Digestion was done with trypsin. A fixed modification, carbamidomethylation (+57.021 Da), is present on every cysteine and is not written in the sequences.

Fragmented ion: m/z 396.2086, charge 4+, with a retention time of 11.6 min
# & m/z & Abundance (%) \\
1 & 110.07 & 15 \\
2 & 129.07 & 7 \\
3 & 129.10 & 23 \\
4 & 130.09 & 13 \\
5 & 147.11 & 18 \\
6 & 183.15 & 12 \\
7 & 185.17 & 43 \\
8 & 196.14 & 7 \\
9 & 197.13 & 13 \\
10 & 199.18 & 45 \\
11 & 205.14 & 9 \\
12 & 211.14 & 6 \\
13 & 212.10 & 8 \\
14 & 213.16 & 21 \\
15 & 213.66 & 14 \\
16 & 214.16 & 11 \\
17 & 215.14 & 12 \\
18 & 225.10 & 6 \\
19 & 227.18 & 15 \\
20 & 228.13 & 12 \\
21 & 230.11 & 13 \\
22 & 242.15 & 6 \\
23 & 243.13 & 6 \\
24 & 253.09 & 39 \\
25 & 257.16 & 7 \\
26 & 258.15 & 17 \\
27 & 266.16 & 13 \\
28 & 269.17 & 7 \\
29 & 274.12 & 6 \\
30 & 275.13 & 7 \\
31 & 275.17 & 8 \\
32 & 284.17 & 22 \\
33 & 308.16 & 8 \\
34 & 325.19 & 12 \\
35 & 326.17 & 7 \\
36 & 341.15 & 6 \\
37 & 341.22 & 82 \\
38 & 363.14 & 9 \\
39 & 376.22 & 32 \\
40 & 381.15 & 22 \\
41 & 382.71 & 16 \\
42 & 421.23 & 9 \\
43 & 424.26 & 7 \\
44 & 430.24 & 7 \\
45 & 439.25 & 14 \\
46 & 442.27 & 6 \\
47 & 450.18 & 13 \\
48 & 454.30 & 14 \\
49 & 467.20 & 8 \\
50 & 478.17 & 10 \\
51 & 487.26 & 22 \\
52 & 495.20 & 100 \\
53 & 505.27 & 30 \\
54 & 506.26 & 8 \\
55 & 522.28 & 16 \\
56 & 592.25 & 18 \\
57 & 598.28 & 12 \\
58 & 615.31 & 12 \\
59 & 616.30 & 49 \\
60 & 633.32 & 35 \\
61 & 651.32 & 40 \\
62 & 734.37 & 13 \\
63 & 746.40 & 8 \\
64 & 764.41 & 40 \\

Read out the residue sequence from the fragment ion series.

Precursor m/z 396.2086, charge 4+, neutral mass 1580.805 Da.

Stepping through the y ions from the C-terminus, beginning from water plus a proton (19.018):
y1 147.11: +128.09 = K
y2 284.17: +137.06 = H
y3 421.23: +137.06 = H
y4 522.28: +101.05 = T
y5 651.32: +129.04 = E
y6 764.41: +113.09 = L/I
Between the last y ion and the whole peptide (MH+): 817.40 = an open gap

b series (read from the N-terminus; start 1.007, a proton):
b2 253.09: +252.08 = a mass that would fit D + H
b3 381.15: +128.06 = Q
b4 495.20: +114.05 = N
b5 592.25: +97.05 = P

Given the precursor mass, the b ion at 592.25 and the y ion at 764.41 break bonds that are 226.16 apart: possibly L/I + L/I

Result: [252.08 Da]QNP[226.16 Da]LETHHK, incomplete where a mass is shown. Each L may be isoleucine.

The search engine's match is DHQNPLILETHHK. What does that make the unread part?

- DH: calculated 252.086, observed 252.08
- LI: calculated 226.168, observed 226.16
Peptide mass: 1580.806 Da (calculated).

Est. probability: 0.99
Peak annotations: 147.11 is y1, 284.17 is y2, 421.23 is y3, 522.28 is y4, 651.32 is y5, 764.41 is y6, 382.71 is y6++, 439.25 is y7++, 253.09 is b2, 381.15 is b3, 495.20 is b4, 592.25 is b5, 129.10 is y1-H2O, 130.09 is y1-NH3, 266.16 is y2-H2O, 746.40 is y6-H2O, 430.24 is y7-H2O++, 363.14 is b3-H2O, 478.17 is b4-NH3, 225.10 is a2, 467.20 is a4, 325.19 is internal-NPL, 110.07 is H immonium
Another precursor seems to contribute: LVQITQETQK (3+, m/z 396.56): 213.16 is b2, 275.17 is y2, 341.22 is b3, 376.22 is y3, 454.30 is b4, 633.32 is y5, 734.37 is y6